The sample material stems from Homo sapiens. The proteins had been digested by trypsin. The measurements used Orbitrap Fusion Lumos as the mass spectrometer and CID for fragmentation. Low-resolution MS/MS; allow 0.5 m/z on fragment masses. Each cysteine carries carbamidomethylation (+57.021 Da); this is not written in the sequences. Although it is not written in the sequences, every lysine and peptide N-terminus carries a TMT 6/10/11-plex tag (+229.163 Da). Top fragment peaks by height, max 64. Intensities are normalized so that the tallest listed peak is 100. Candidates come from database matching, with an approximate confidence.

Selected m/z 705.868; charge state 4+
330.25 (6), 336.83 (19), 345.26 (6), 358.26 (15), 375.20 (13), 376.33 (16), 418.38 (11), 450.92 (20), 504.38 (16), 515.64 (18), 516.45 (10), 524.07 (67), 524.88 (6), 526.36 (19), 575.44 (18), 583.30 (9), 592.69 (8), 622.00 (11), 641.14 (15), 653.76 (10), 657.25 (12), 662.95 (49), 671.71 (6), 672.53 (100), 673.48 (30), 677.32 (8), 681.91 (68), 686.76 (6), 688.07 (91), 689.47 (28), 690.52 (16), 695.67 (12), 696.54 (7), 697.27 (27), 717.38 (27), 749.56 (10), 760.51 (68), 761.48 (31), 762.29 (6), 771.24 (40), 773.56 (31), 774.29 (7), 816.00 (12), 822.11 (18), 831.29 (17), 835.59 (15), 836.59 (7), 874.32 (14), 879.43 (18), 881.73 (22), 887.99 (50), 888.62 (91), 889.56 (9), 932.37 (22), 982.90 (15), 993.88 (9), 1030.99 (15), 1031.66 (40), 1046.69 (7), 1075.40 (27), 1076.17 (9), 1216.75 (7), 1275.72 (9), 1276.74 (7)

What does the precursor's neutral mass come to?
2819.443 Da, i.e. (m/z − 1.00728) × 4.

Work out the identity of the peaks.
y(4) 672.53
y(16)+++ 688.07
b(5) 760.51
y(7)++ 524.07
b(14)++ 887.99
b(16)+++ 662.95
b(12)++ 771.24
b(5) M+1 761.48
y(11)++ 773.56
y(4) M+1 673.48
b(4) 689.47
b(17)++ 1075.40
b(17)+++ 717.38
y(13)++ 881.73
y(14)++ 932.37
b(3) 526.36
y(4)++ 336.83
y(12)-H2O++ or y(20)+++ 822.11
y(3) 575.44
y(12)++ 831.29
y(2) 504.38
b(4) M+1 690.52
y(1) 376.33
y(16)++ 1030.99
y(5) 835.59
y(15)++ 982.90
b(1) 358.26
y(9)++ 641.14
y(14)+++ 622.00
y(5)++ 418.38
b(18)+++ 749.56
b(10) 1275.72
b(16)++ 993.88
y(7) 1046.69
y(5) M+1 836.59
b(10) M+1 1276.74
b(4)++ 345.26
a(1) 330.25

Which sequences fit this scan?
QPAYAPTTTDHQPHPNYPAQK, probability 99%

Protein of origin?
Isoform 6 of MYND-type zinc finger-containing chromatin reader ZMYND8 (ZMYND8, Q9ULU4-6), residues 958 to 978; it is shared, with other genes numbering 3.